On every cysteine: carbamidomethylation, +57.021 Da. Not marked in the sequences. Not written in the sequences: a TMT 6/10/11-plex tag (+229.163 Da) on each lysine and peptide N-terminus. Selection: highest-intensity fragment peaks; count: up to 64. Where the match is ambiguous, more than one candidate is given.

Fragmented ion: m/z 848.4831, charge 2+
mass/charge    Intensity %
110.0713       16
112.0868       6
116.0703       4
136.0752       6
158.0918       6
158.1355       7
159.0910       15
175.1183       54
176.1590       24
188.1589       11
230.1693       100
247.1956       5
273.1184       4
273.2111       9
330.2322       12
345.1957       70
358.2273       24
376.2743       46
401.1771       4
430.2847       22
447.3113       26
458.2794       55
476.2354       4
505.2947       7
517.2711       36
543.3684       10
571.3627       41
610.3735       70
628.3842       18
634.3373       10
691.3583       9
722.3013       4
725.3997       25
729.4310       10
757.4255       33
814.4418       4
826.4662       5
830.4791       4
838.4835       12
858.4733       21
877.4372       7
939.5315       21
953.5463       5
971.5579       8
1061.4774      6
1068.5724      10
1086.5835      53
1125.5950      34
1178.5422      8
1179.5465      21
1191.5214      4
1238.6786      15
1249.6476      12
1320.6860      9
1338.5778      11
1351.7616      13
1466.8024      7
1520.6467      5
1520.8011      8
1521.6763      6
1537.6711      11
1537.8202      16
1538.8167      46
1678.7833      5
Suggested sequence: DLLGETIDYAK, 0.99
Precursor mass error: +1.2 ppm | Intensity explained: 63% | Protein match: COMM domain-containing protein (NEMVEDRAFT_v1g158694, A7RHE2) | Taxon: Nematostella vectensis | Measured neutral mass: 1694.952 Da | Order not fixed by the main ion series: none
Matched peaks:
y1	376.2743
y2	447.3113
y3	610.3735
y4	725.3997
y5	838.4835
y6	939.5315
y7	1068.5724
y8	1125.5950
y9	1238.6786
y10	1351.7616
b1	345.1957
b2	458.2794
b3	571.3627
b4	628.3842
b5	757.4255
b6	858.4733
b7	971.5579
b8	1086.5835
b9	1249.6476
b10	1320.6860
b7-H2O	953.5463
a2	430.2847
a3	543.3684
a5	729.4310
a6	830.4791
imm Y	136.0752
tag ion	230.1693

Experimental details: The sample comes from Nematostella vectensis. Digest: trypsin. Data acquired on Q Exactive.